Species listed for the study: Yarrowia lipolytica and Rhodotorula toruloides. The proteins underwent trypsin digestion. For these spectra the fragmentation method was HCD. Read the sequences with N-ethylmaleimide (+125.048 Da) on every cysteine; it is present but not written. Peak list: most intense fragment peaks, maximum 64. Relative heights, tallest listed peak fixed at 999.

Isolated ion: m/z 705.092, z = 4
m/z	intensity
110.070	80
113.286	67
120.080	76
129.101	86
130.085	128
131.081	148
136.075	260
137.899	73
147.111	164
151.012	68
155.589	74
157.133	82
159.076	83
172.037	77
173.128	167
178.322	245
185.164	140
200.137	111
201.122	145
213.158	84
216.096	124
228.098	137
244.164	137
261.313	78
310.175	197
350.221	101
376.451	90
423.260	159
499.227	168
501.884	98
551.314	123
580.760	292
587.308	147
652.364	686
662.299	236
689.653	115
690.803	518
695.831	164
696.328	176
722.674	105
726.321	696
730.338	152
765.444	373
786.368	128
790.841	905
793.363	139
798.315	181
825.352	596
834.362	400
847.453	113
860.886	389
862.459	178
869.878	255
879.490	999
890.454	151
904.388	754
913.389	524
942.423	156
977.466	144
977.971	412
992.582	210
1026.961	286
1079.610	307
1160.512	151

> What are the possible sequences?
VLHM(ox)DRNDYYGAESASLNLTQLYK
Certainty: 99%

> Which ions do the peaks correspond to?
| m/z | ion |
|---|---|
| 110.07 | imm H |
| 129.10 | y1-H2O |
| 130.09 | y1-NH3 |
| 131.08 | int. SA-CO |
| 136.08 | imm Y |
| 147.11 | y1 |
| 155.59 | y2^2 |
| 159.08 | int. SA |
| 173.13 | int. SL-CO |
| 185.16 | a2 |
| 201.12 | int. SL |
| 213.16 | b2 |
| 310.18 | y2 |
| 350.22 | b3 |
| 423.26 | y3 |
| 499.23 | b8^2 |
| 551.31 | y4 |
| 580.76 | b9^2 |
| 652.36 | y5 |
| 662.30 | b10^2 |
| 690.80 | b11^2 |
| 722.67 | b19^3 |
| 726.32 | b12^2 |
| 765.44 | y6 |
| 790.84 | b13^2 |
| 825.35 | b14-H2O^2 |
| 834.36 | b14^2 |
| 860.89 | b15-H2O^2 |
| 862.46 | y7-NH3 |
| 869.88 | b15^2 |
| 879.49 | y7 |
| 904.39 | b16-H2O^2 |
| 913.39 | b16^2 |
| 992.58 | y8 |
| 1026.96 | b18^2 |
| 1079.61 | y9 |
| 1160.51 | b9 |

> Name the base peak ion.
Identity of m/z 879.490: y7 - the last 7 residues (NLTQLYK), charge 1+.